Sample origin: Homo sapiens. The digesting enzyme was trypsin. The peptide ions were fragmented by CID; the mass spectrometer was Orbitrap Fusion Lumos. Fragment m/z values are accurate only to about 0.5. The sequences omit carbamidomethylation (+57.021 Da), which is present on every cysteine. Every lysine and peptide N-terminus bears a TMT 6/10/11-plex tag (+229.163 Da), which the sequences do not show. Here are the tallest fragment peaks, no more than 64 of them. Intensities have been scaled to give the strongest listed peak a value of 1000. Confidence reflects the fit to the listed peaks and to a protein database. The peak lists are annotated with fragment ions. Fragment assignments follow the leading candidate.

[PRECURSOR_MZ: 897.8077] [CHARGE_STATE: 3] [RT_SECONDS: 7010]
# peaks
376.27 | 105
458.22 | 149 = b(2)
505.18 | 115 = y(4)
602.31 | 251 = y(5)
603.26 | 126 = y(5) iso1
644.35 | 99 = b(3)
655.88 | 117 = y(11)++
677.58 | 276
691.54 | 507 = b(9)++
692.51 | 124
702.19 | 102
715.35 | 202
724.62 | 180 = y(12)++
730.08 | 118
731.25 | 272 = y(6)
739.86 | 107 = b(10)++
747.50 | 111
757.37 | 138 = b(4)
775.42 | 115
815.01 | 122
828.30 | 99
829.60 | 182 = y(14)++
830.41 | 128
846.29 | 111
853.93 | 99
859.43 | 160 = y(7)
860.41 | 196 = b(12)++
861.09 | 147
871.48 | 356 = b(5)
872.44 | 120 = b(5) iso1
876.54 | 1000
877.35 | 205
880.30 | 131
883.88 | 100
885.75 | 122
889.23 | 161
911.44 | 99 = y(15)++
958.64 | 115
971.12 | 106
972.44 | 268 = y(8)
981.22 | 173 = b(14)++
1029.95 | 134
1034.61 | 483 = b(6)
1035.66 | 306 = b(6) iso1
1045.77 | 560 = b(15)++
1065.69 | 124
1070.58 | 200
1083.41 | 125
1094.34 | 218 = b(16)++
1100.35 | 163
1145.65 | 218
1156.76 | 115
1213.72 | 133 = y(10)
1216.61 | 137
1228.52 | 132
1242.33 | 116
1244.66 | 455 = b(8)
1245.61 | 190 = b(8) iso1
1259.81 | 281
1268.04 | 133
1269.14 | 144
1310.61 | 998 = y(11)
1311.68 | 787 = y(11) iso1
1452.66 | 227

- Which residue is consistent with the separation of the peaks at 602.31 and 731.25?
  The gap comes to 128.94. The residue that fits is glutamate (E), residue mass 129.04.

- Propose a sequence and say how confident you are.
  EVWLNYPLHPLQLQEPNTDR
Confidence: high

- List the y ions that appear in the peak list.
  y4, y5, y6, y7, y8, y10, y11, y12, y14 and y15.